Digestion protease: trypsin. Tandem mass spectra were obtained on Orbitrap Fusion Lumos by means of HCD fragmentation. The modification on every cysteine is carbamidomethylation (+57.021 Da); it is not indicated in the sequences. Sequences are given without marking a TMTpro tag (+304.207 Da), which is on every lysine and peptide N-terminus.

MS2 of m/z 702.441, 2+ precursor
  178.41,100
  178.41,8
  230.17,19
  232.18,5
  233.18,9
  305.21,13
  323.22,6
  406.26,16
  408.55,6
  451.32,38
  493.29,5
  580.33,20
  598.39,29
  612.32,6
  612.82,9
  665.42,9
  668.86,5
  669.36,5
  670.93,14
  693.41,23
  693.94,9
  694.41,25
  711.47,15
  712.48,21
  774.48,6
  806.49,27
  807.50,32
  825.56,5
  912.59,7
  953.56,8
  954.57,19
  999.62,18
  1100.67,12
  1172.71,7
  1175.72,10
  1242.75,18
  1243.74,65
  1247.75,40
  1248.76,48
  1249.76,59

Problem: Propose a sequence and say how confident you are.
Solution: TSSIIFK, probability 99%

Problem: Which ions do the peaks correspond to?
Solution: {"305.21": "intact tag", "406.26": "b1", "451.32": "y1", "493.29": "b2", "580.33": "b3", "598.39": "y2", "665.42": "a4", "693.41": "b4", "711.47": "y3", "806.49": "b5", "953.56": "b6"}

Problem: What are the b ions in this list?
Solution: b1, b2, b3, b4, b5 and b6.

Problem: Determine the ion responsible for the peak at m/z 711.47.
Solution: Peak m/z 711.47 -> y3: the last 3 residues (IFK), charge 1+.

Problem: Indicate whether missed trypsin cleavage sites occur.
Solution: No site was missed.

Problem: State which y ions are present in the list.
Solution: y1, y2 and y3.